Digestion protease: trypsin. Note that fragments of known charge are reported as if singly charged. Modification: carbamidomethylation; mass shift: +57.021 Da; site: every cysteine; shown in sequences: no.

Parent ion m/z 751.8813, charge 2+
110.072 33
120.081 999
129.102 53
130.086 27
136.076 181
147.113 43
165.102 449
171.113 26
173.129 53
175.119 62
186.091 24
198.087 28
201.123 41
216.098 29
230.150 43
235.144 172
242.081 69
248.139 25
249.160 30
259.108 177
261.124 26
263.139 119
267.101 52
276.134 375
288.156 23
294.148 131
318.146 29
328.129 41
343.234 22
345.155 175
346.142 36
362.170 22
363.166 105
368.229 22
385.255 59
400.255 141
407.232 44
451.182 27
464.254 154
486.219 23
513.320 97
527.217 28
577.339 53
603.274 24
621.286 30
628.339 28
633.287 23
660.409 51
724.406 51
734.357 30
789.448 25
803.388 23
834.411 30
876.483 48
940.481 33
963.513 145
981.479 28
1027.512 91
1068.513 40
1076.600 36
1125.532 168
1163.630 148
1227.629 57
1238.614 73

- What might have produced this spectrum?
  FQSISSEFLGLM[+15.9949]K
Certainty: 0.99
Other candidates: none in contention

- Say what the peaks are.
  120.081 → F immonium
129.102 → y1-H2O+
130.086 → y1-NH3+
147.113 → y1+
171.113 → internal-LG
173.129 → internal-SI-CO
198.087 → internal-QS-H2O
201.123 → internal-SI
216.098 → internal-QS
230.150 → y2-CH4SO+
248.139 → a2+
259.108 → b2-NH3+
276.134 → b2+
288.156 → internal-SIS
294.148 → y2+
318.146 → internal-GLM[+15.9949]
343.234 → y3-CH4SO+
345.155 → b3-H2O+
346.142 → b3-NH3+
363.166 → b3+
400.255 → y4-CH4SO+
407.232 → y3+
451.182 → internal-SSEF
464.254 → y4+
577.339 → y5+
633.287 → b6-NH3+
660.409 → y6-CH4SO+
724.406 → y6+
789.448 → y7-CH4SO+
876.483 → y8-CH4SO+
940.481 → y8+
963.513 → y9-CH4SO+
1027.512 → y9+
1076.600 → y10-CH4SO+
1163.630 → y11-CH4SO+
1227.629 → y11+

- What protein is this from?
  Dynein heavy chain, cytoplasmic (LOC118274050, A0A9R0EEP0, Spodoptera frugiperda), residues 1560 to 1572; number of other genes with the same peptide: 2.

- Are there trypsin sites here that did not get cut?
  Zero.